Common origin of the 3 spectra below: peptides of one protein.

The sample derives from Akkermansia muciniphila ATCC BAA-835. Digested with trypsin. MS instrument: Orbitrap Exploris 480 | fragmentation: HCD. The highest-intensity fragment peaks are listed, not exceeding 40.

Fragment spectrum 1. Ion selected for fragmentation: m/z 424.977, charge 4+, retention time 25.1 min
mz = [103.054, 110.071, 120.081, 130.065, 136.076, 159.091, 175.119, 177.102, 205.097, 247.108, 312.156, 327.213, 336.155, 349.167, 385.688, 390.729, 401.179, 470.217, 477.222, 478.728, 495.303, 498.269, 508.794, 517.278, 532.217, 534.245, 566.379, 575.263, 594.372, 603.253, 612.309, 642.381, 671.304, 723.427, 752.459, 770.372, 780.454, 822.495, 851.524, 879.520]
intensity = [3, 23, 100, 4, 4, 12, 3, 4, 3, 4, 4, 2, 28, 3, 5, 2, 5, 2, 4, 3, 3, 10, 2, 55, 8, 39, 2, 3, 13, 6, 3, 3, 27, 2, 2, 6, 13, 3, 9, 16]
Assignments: 175.12 -> y1; 349.17 -> y3; 477.22 -> y4; 534.25 -> y5; 671.30 -> y6; 336.16 -> y6^2; 770.37 -> y7; 385.69 -> y7^2; 478.73 -> y8^2; 612.31 -> y11^2; 498.27 -> y13^3; 517.28 -> y14^3; 205.10 -> b2; 470.22 -> y8-17^2; 723.43 -> b7-18; 177.10 -> a2; 327.21 -> internal GLR; 110.07 -> H immonium; 120.08 -> F immonium; 159.09 -> W immonium
Match: FGLRPAVWVHGQACR, 0.99

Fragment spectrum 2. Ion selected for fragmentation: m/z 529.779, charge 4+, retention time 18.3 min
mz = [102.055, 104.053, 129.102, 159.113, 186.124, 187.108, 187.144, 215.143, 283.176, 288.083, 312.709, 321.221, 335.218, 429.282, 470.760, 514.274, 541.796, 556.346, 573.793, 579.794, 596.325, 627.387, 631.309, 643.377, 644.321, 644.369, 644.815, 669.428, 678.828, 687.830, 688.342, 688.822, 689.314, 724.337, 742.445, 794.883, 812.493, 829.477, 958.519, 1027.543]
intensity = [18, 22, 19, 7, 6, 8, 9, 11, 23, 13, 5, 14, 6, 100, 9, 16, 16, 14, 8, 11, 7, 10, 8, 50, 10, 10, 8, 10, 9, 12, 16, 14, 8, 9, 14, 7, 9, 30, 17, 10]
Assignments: 429.28 -> y4; 215.14 -> y4^2; 643.38 -> y6; 742.45 -> y7; 829.48 -> y8; 958.52 -> y9; 573.79 -> y11^2; 631.31 -> y12^2; 688.82 -> y13^2; 724.34 -> y14^2; 129.10 -> b2^2; 556.35 -> b5; 669.43 -> b6; 335.22 -> b6^2; 1027.54 -> b10; 514.27 -> b10^2; 579.79 -> b11^2; 644.32 -> b12^2; 687.83 -> b13^2; 794.88 -> b15^2; 470.76 -> y9-18^2; 678.83 -> b13-18^2; 159.11 -> internal SV-28; 186.12 -> internal GK; 187.11 -> internal SV; 283.18 -> internal PGK; 288.08 -> internal DDG; 102.06 -> E immonium; 104.05 -> M immonium
Match: KKVAELADDGMESVDVPGKK, 0.99

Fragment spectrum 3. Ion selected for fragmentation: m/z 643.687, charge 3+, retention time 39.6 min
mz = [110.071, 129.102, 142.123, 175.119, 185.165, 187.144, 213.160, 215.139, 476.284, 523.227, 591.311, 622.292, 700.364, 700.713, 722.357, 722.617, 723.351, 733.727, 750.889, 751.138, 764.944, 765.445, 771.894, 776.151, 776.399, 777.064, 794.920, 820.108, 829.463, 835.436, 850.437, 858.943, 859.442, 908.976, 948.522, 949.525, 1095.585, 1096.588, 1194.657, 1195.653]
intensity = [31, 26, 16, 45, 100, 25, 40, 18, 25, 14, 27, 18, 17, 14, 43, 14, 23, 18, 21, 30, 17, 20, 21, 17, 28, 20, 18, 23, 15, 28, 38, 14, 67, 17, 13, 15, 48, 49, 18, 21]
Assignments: 175.12 -> y1; 476.28 -> y4; 591.31 -> y5; 722.36 -> y6; 835.44 -> y7; 948.52 -> y8; 1095.59 -> y9; 1194.66 -> y10; 858.94 -> y15^2; 213.16 -> b2; 185.17 -> a2; 187.14 -> internal IT-28; 215.14 -> internal IT; 110.07 -> H immonium; 949.53 -> y8 M+1; 1096.59 -> y9 M+1; 1195.65 -> y10 M+1
Match: LVEAGQHVFLLMDSITR, 0.90

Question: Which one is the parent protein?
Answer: Transcription termination factor Rho (rho, B2UQ10).

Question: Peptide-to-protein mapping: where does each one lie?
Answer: KKVAELADDGMESVDVPGKK (61-80), FGLRPAVWVHGQACR (332-346), LVEAGQHVFLLMDSITR (492-508).

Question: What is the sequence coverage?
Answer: 52 of its 659 residues (8%).